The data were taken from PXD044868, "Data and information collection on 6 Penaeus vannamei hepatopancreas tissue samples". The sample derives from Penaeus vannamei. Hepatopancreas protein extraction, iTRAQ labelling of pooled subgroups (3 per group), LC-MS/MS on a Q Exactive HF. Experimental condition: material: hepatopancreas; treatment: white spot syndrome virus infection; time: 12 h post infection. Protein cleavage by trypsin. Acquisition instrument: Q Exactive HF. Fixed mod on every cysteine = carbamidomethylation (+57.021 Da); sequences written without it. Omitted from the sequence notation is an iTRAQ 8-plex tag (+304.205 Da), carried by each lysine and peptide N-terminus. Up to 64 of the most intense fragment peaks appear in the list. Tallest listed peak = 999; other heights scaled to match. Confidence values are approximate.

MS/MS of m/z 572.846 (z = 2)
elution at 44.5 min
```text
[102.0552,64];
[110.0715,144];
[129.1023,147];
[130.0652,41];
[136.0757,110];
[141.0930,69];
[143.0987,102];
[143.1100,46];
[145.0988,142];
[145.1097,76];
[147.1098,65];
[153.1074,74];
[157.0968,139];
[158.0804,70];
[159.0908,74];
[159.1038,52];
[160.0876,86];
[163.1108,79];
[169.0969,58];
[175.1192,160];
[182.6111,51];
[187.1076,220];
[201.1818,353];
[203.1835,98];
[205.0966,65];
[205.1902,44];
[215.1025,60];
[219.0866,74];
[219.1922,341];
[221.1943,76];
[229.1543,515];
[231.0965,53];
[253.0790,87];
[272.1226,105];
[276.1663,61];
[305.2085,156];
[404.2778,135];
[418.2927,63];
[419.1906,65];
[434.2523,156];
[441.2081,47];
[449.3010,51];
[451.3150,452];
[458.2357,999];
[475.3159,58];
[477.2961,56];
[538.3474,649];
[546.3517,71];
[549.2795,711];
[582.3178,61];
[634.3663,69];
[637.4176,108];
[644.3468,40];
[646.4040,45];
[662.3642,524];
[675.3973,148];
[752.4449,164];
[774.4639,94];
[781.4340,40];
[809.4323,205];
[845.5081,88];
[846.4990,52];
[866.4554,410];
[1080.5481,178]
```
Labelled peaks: y(2) +PL (229.1543) | b(1) +V (404.2778) | b(2) +A (475.3159) | b(3) +A (546.3517) | b(4) +E (675.3973) | b(5) +V (774.4639) | b(6) +A (845.5081) | immonium E (102.0552)
Proposed peptide: VAAEVAAPL
Match confidence: probable
Also possible: -
Mods: only the fixed ones
Molecular formula: C45[13C]7H89N12[15N]O15
Monoisotopic mass: 1143.6806 Da
Explained intensity: 12%
Cleavages seen: 7 of 8
Protein match: Flotillin-1 (C7M84_011035, A0A3R7PLU5)
Residues: 390-398
Organism: Penaeus vannamei
Observed mass: 1143.677 Da
Stretches of unproven order: P8-L9